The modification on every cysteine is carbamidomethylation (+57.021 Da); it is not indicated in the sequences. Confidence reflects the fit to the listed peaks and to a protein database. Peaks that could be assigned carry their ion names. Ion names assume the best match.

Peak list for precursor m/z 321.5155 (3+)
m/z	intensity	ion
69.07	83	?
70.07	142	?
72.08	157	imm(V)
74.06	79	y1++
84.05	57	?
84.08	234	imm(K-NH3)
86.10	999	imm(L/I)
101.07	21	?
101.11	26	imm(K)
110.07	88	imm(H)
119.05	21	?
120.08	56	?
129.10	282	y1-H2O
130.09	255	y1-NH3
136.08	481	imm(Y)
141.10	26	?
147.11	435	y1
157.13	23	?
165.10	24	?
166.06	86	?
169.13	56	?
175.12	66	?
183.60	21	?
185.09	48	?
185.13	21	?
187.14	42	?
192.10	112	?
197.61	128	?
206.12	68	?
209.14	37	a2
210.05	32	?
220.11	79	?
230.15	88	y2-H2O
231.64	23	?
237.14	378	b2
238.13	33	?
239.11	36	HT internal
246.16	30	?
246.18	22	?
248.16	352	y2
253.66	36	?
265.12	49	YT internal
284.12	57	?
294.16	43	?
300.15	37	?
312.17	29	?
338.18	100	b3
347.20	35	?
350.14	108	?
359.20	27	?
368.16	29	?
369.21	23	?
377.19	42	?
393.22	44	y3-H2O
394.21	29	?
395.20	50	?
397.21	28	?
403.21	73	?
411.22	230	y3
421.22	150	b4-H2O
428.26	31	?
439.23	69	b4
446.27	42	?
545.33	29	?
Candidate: VHTTIYTK
Match confidence: 99%
Elemental formula: C44H71N11O13
Theoretical neutral mass: 961.5233 Da
Backbone bonds with an ion: 6 of 7
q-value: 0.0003
Order not shown by the fragments: V1-H2

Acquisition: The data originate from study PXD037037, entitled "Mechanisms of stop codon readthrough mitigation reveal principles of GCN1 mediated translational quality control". Species in the dataset: Caenorhabditis elegans and Homo sapiens. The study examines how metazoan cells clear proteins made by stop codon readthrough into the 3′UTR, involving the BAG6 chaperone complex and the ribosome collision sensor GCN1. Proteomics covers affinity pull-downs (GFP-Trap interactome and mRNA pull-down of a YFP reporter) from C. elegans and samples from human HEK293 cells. Cleaved with trypsin. The instrument was Q Exactive HF, and the fragmentation method was HCD.